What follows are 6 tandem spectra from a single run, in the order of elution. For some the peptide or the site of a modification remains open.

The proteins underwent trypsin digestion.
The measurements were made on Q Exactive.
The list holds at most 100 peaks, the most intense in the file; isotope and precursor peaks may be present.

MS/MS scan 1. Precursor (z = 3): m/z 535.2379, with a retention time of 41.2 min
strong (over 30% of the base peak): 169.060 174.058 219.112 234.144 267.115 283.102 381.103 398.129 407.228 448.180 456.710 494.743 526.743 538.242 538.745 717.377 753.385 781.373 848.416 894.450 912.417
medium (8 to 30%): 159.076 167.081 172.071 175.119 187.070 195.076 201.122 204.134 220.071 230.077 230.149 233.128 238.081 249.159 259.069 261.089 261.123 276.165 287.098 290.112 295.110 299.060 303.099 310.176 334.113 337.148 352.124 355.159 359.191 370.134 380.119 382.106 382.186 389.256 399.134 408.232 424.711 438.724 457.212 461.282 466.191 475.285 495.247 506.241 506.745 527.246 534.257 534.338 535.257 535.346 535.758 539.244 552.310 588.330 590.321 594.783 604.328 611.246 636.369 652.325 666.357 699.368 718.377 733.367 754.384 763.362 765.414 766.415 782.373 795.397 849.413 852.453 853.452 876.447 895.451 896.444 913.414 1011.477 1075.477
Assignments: 234.144 y2, 652.325 y5, 781.373 y6, 912.417 y7, 456.710 y7++, 1075.477 y8, 538.242 y8++, 594.783 y9++, 187.070 b2, 359.191 y3-H2O, 588.330 y5-CH4SO, 717.377 y6-CH4SO, 763.362 y6-H2O, 382.186 y6-H2O++, 848.416 y7-CH4SO, 424.711 y7-CH4SO++, 1011.477 y8-CH4SO, 506.241 y8-CH4SO++, 169.060 b2-H2O, 283.102 b3-H2O, 398.129 b4-H2O, 159.076 a2, 287.098 int(GND), 399.134 b4-H2O isotope, 457.212 y7++ isotope, 506.745 y8-CH4SO++ isotope, 538.745 y8++ isotope, 539.244 y8++ 2nd isotope, 718.377 y6-CH4SO isotope, 782.373 y6 isotope, 849.413 y7-CH4SO isotope, 913.414 y7 isotope
Peptide candidates:
  EGNDLYMEM(ox)KE(me)SK [0.80]
  EGNDLYMEM(ox)K(me)ESK [0.05]
Localization is not certain.

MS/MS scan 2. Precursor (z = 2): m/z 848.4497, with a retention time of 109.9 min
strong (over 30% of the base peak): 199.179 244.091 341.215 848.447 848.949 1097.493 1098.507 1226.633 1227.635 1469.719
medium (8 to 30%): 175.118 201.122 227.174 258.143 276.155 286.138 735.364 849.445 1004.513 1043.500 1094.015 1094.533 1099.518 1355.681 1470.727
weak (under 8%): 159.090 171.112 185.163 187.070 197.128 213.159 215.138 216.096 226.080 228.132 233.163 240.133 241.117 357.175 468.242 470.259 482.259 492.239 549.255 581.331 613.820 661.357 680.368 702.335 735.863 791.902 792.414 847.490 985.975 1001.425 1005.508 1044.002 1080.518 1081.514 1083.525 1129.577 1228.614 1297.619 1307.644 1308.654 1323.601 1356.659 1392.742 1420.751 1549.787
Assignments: no assignments
Peptide candidates: unidentified

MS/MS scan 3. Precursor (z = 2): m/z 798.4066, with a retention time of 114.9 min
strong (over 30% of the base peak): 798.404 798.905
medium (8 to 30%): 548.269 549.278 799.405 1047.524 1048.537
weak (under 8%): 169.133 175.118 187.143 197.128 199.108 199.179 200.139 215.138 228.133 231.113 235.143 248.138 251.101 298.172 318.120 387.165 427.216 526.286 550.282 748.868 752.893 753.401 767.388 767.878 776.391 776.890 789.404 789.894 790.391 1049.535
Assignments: 175.118 y1, 549.278 y4, 1048.537 y9, 748.868 y13++, 197.128 b2, 298.172 b3, 548.269 b5, 1047.524 b10, 318.120 y2-NH3, 169.133 a2, 789.404 precursor-H2O++, 789.894 precursor-NH3++, 798.404 precursor++, 187.143 int(TI-CO), 199.108 int(PT), 215.138 int(TI), 251.101 int(ID(na)), 550.282 y4 isotope, 790.391 precursor-NH3++ isotope, 798.905 precursor++ isotope, 799.405 precursor++ 2nd isotope, 1049.535 y9 isotope
Peptide candidates:
  VPTIDVSVVDLTC(cam)R + a sodium ion in place of a proton (+21.982 Da) (site open) [0.40]

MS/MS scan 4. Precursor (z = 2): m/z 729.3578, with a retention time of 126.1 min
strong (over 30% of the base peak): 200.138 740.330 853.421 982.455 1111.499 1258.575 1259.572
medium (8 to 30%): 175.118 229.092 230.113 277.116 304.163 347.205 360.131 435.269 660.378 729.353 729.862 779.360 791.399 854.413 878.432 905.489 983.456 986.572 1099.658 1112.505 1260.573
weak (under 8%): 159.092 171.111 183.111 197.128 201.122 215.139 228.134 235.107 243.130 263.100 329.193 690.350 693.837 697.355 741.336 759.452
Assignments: 175.118 y1, 435.269 y3, 740.330 y6, 853.421 y7, 982.455 y8, 1111.499 y9, 1258.575 y10, 693.837 y11++, 200.138 b2, 347.205 b3, 183.111 b2-NH3, 329.193 b3-H2O, 729.353 precursor++, 215.139 int(EL-CO), 243.130 int(EL), 277.116 int(FE), 741.336 y6 isotope, 983.456 y8 isotope, 1112.505 y9 isotope, 1259.572 y10 isotope, 1260.573 y10 2nd isotope
Peptide candidates:
  AKFEELCSDLFR [0.99]

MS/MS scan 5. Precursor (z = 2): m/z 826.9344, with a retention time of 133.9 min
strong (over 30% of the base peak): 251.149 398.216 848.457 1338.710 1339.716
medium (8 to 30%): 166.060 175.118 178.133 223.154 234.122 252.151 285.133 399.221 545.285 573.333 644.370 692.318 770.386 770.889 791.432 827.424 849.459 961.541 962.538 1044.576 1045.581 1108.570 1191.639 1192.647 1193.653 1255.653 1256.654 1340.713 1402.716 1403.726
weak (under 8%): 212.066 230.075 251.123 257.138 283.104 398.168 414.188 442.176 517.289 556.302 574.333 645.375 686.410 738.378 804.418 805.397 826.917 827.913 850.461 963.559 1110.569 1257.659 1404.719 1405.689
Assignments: no assignments
Peptide candidates: none found

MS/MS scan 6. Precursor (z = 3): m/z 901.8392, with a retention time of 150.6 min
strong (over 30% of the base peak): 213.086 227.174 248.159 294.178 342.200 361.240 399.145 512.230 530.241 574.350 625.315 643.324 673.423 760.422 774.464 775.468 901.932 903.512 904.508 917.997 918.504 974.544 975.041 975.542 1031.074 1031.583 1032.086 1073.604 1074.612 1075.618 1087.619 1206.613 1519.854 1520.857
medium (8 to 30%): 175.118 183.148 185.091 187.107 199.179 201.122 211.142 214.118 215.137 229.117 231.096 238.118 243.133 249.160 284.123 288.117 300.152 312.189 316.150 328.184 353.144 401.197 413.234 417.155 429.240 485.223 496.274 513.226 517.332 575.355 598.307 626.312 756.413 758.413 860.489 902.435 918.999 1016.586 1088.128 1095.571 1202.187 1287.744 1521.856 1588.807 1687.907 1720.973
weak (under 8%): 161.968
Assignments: 248.159 y2, 361.240 y3, 517.332 y5, 574.350 y6, 673.423 y7, 774.464 y8, 903.512 y9, 1016.586 y10, 1073.604 y11, 1287.744 y13, 917.997 y18++, 974.544 y19++, 1031.074 y20++, 1087.619 y21++, 231.096 b2, 417.155 b4, 530.241 b5, 643.324 b6, 756.413 b7, 1206.613 b11, 1687.907 b16, 213.086 b2-H2O, 284.123 b3-H2O, 399.145 b4-H2O, 512.230 b5-H2O, 625.315 b6-H2O, 183.148 int(PL-CO), 199.179 int(LL-CO), 201.122 int(VT), 211.142 int(PL), 214.118 int(VGG), 215.137 int(LT), 227.174 int(LL), 229.117 int(DL), 243.133 int(IE), 288.117 int(TAD), 294.178 int(TPL-H2O), 300.152 int(ADL), 312.189 int(TPL), 342.200 int(DLL), 401.197 int(TADL), 413.234 int(ADLL), 249.160 y2 isotope, 575.355 y6 isotope, 626.312 b6-H2O isotope, 775.468 y8 isotope, 904.508 y9 isotope, 918.504 y18++ isotope, 918.999 y18++ 2nd isotope, 975.041 y19++ isotope, 975.542 y19++ 2nd isotope, 1031.583 y20++ isotope, 1032.086 y20++ 2nd isotope, 1074.612 y11 isotope, 1075.618 y11 2nd isotope, 1088.128 y21++ isotope
Peptide candidates:
  ETADLLLLDVTPLTLGIETVGGVLTK + a sodium ion in place of a proton (+21.982 Da) (site open) [0.90]